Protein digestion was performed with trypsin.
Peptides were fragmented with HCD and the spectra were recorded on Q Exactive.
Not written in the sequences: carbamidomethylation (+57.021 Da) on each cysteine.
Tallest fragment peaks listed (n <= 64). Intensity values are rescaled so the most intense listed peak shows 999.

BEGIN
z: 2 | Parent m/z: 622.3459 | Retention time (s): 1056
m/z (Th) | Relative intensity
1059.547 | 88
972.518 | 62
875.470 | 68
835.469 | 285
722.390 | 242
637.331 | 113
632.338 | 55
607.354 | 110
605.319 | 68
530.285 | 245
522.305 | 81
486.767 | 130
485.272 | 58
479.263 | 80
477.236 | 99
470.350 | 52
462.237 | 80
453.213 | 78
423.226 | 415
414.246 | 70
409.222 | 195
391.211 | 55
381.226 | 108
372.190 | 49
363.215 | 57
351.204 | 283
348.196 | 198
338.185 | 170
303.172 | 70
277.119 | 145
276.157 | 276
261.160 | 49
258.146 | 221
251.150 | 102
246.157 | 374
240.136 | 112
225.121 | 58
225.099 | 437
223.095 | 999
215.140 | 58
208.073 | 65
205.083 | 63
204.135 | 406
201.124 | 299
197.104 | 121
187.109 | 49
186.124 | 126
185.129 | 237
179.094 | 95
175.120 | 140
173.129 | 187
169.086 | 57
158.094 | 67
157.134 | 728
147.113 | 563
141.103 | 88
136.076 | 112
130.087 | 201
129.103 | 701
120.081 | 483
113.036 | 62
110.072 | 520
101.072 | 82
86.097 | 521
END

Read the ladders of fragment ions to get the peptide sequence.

The neutral mass of the precursor (m/z 622.3459, 2+) is 1242.677 Da.

y ions in order from the C-terminus, measured from water plus a proton (19.018):
y1 147.113: +128.095 = K
y2 204.135: +57.022 = G
y3 351.204: +147.069 = F
y4 479.263: +128.059 = Q
y5 607.354: +128.091 = K
y6 722.390: +115.036 = D
y7 835.469: +113.079 = L/I
y8 972.518: +137.049 = H
From the last y ion up to MH+: 271.17 = a gap of unknown composition

Start at 1.007 (a proton) and follow the b series from the N-terminus:
b2 185.129: +184.122 = a mass that would fit A + L/I
b4 409.222: +224.093 = a mass that would fit H + S
b5 522.305: +113.083 = L/I
b6 637.331: +115.026 = D

The complement of y 972.518 lies 87.04 from b 185.129: S

So far the sequence reads (184.122 Da)SHLDKQFGK, with masses in place of the unread parts. L stands for leucine or isoleucine, which have the same mass.

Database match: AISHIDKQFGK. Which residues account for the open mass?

Gap 184.122 -> AI (184.121)
Its calculated mass is 1242.672 Da, and the precursor gives 1242.677.

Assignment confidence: 0.99
Interpreted peaks: a2 (157.134), y1-H2O (129.103), y1 (147.113), Imm-L/I (86.097), Imm-H (110.072), Imm-F (120.081), internal SH (225.099), y2 (204.135), internal IS (201.124), y7 (835.469), y3 (351.204), y9++ (530.285), y6 (722.390), b2 (185.129), y1-NH3 (130.087), b4 (409.222), internal IS-CO (173.129), internal ISH (338.185), y8++ (486.767), y2-H2O (186.124), internal SH-CO (197.104), b6 (637.331), y5 (607.354), a4 (381.226), internal HI (251.150), Imm-Q (101.072), b5 (522.305), y4 (479.263), y4-NH3 (462.237), internal SHID (453.213), b8-H2O (875.470), y8 (972.518), internal IDKQ (485.272), b4-H2O (391.211), internal DKQ (372.190), y2-NH3 (187.109)